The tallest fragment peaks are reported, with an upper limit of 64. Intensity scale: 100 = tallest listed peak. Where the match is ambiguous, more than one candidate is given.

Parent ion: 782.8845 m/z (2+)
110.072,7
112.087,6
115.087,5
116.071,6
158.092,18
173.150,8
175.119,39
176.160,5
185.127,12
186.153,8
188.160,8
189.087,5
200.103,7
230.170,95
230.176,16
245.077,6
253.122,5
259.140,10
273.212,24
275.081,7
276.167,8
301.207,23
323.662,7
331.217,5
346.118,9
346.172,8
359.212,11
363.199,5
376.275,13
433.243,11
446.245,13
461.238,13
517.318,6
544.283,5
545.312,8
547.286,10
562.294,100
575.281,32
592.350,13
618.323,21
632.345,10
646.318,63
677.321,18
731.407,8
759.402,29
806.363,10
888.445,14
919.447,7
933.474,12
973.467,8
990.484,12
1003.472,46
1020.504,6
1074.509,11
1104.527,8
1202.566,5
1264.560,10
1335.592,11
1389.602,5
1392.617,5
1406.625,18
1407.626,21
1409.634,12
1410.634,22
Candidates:
1) [TMT6plex]-AC[Carbamidomethyl]NAIEDAQSTR, 0.99
Calculated mass: 1563.7514 Da
Bonds covered: 11 of 11
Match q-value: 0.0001
Protein: Intermembrane lipid transfer protein VPS13C (VPS13C, Q709C8)
Location: 3722-3733
Taxon: Homo sapiens
Measured neutral mass: 1563.754 Da
Residues the ladder does not order: none
Annotated peaks: 112.087: imm(R-NH3), 158.092: y1-NH3, 175.119: y1, 185.127: int(AI), 189.087: int(ST), 200.103: int(AQ), 230.170: tag ion, 245.077: int(ED), 259.140: y2-NH3, 273.212: a1, 275.081: int(C[Carbamidomethyl]N), 276.167: y2, 301.207: b1, 346.118: int(C[Carbamidomethyl]NA), 346.172: y3-NH3, 363.199: y3, 433.243: a2, 461.238: b2, 544.283: y5-H2O, 547.286: a3, 562.294: y5, 575.281: b3, 618.323: a4, 646.318: b4, 677.321: y6, 731.407: a5, 759.402: b5, 806.363: y7, 888.445: b6, 919.447: y8, 973.467: y9-NH3, 990.484: y9, 1003.472: b7, 1074.509: b8, 1104.527: y10, 1202.566: b9, 1264.560: y11

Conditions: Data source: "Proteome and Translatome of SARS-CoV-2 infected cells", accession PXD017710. Organism of origin: Homo sapiens. Recorded for this sample: run type: fraction series; material: cells; fraction: 1. The peptides result from digestion with trypsin. Acquisition: HCD on Q Exactive HF.